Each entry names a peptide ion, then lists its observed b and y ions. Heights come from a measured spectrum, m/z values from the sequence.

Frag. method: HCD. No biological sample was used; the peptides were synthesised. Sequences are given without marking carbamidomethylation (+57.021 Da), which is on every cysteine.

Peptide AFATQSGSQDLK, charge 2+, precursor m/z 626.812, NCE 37
147.11[165] y1
219.11[1000] b2
260.20[331] y2
290.15[193] b3
324.17[4] y6(2+)
375.22[145] y3
391.20[46] b4
431.72[5] y8(2+)
503.28[70] y4
519.26[4] b5
590.31[93] y5
606.29[6] b6
647.34[238] y6
734.37[527] y7
862.43[80] y8
963.47[171] y9
1034.51[149] y10
1181.58[3] y11

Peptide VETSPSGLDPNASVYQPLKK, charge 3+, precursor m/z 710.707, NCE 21
147.11[35] y1
229.12[510] b2
330.17[147] b3
417.20[125] b4
481.79[16] y8(2+)
485.34[29] y4
622.85[92] y11(2+)
680.37[50] y12(2+)
765.42[70] y14(2+)
776.47[29] y6
808.94[49] y15(2+)
857.46[1000] y16(2+)
886.42[35] b9
900.98[235] y17(2+)
951.50[615] y18(2+)
962.57[25] y8
1016.02[40] y19(2+)
1244.70[43] y11

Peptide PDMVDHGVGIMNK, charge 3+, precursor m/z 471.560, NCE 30
147.11[396] y1
213.09[583] b2
261.16[556] y2
344.13[182] b3
348.14[514] b6(2+)
376.66[696] b7(2+)
392.20[403] y3
426.19[111] b8(2+)
428.23[324] y8(2+)
443.20[58] b4
454.70[475] b9(2+)
485.74[229] y9(2+)
505.28[62] y4
511.24[92] b10(2+)
535.28[223] y10(2+)
558.22[406] b5
562.30[639] y5
600.80[448] y11(2+)
633.78[14] b12(2+)
658.31[1000] y12(2+)
661.37[206] y6
695.28[37] b6
718.39[652] y7
752.30[97] b7
851.37[68] b8
855.45[153] y8
908.39[315] b9
970.48[182] y9
1021.48[202] b10
1069.55[68] y10
1152.52[55] b11

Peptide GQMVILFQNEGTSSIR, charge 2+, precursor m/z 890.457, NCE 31
175.12[92] y1
186.09[460] b2
288.20[47] y2
317.13[596] b3
375.24[58] y3
416.20[356] b4
462.27[70] y4
529.28[222] b5
620.34[223] y6
642.36[89] b6
749.38[108] y7
789.43[19] b7
863.42[356] y8
991.48[523] y9
1138.55[1000] y10
1251.63[909] y11
1364.72[590] y12
1463.79[119] y13
1594.83[43] y14

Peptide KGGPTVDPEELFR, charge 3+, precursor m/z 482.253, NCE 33
175.12[333] y1
186.12[22] b2
218.14[16] y3(2+)
243.15[52] b3
322.19[285] y2
328.17[26] b7(2+)
340.20[43] b4
376.70[43] b8(2+)
395.71[960] y6(2+)
435.27[486] y3
441.25[616] b5
453.22[52] y7(2+)
540.31[468] b6
564.31[1000] y4
601.81[9] y10(2+)
655.34[959] b7
693.36[562] y5
752.39[44] b8
790.41[792] y6
881.44[73] b9
905.44[90] y7
1010.48[25] b10

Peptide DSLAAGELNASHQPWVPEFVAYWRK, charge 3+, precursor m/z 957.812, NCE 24
147.11[27] y1
203.07[60] b2
316.15[286] b3
387.19[376] b4
458.22[243] b5
598.32[797] y9(2+)
652.36[85] y4
696.33[114] b14(2+)
723.39[136] y5
757.37[79] b8
822.46[86] y6
838.90[292] b16(2+)
942.45[56] b10
965.49[94] y15(2+)
969.53[82] y7
1058.03[116] y17(2+)
1114.57[204] y18(2+)
1166.54[81] b12
1179.09[106] y19(2+)
1195.63[1000] y9
1207.61[342] y20(2+)
1243.12[325] y21(2+)
1278.64[202] y22(2+)
1294.60[168] b13
1577.83[85] y12
1676.80[204] b16

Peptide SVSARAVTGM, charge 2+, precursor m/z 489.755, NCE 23
150.06[132] y1
187.11[306] b2
207.08[170] y2
274.14[23] b3
308.13[159] y3
396.71[50] y8(2+)
415.23[19] b9(2+)
501.28[17] b5
572.32[19] b6
634.33[30] y6
671.38[240] b7
705.37[49] y7
772.43[201] b8
792.40[1000] y8
829.45[146] b9

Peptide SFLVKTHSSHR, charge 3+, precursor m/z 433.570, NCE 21
175.12[35] y1
235.11[332] b2
243.62[10] y4(2+)
348.19[48] b3
362.68[18] y6(2+)
399.21[31] y3
407.23[23] b7(2+)
426.73[142] y7(2+)
450.75[14] b8(2+)
476.26[332] y8(2+)
486.24[57] y4
494.27[8] b9(2+)
532.80[1000] y9(2+)
562.80[11] b10(2+)
606.34[43] y10(2+)
623.30[28] y5
724.35[32] y6
852.44[8] y7

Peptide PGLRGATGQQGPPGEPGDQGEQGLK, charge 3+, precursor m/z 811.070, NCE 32
147.11[63] y1
155.08[107] b2
260.20[30] y2
317.22[53] y3
419.73[84] b9(2+)
424.27[41] b4
445.28[62] y4
483.76[102] b10(2+)
512.27[187] b11(2+)
514.75[343] y10(2+)
560.80[99] b12(2+)
574.32[28] y5
631.34[87] y6
637.83[45] b14(2+)
653.37[49] b7
656.31[92] y13(2+)
702.35[145] b15(2+)
704.84[651] y14(2+)
710.39[64] b8
733.35[79] y15(2+)
759.40[136] y7
779.39[42] b17(2+)
838.45[295] b9
874.43[24] y8
931.45[71] y9
966.51[269] b10
1023.53[638] b11
1028.50[1000] y10
1120.59[26] b12
1157.54[60] y11
1214.56[107] y12
1311.62[313] y13
1403.70[104] b15
1408.67[57] y14
1465.69[30] y15

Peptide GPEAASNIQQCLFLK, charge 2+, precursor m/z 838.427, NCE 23
147.11[307] y1
155.08[144] b2
260.20[417] y2
284.12[466] b3
355.16[421] b4
407.27[482] y3
426.20[641] b5
513.23[243] b6
520.35[150] y4
625.83[17] y10(2+)
627.27[111] b7
661.35[25] y11(2+)
680.38[312] y5
696.87[68] y12(2+)
740.36[243] b8
761.39[18] y13(2+)
808.44[389] y6
809.92[73] y14(2+)
868.42[122] b9
936.50[879] y7
996.47[93] b10
1049.58[399] y8
1156.51[55] b11
1163.62[449] y9
1250.66[1000] y10
1269.59[153] b12
1321.69[485] y11
1392.73[231] y12
1416.66[137] b13
1521.77[62] y13
1529.74[119] b14

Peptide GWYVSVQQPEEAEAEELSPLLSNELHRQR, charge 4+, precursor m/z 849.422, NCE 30
175.12[115] y1
244.11[628] b2
407.17[647] b3
506.24[249] b4
576.82[72] y9(2+)
593.27[98] b5
681.88[727] y11(2+)
692.34[130] b6
725.40[772] y12(2+)
741.05[66] y19(3+)
781.94[751] y13(2+)
816.41[514] y21(3+)
846.46[792] y14(2+)
910.98[863] y15(2+)
946.50[1000] y16(2+)
948.46[197] b8
1011.02[527] y17(2+)
1046.54[387] y18(2+)
1111.06[359] y19(2+)
1175.59[148] y20(2+)
1224.11[952] y21(2+)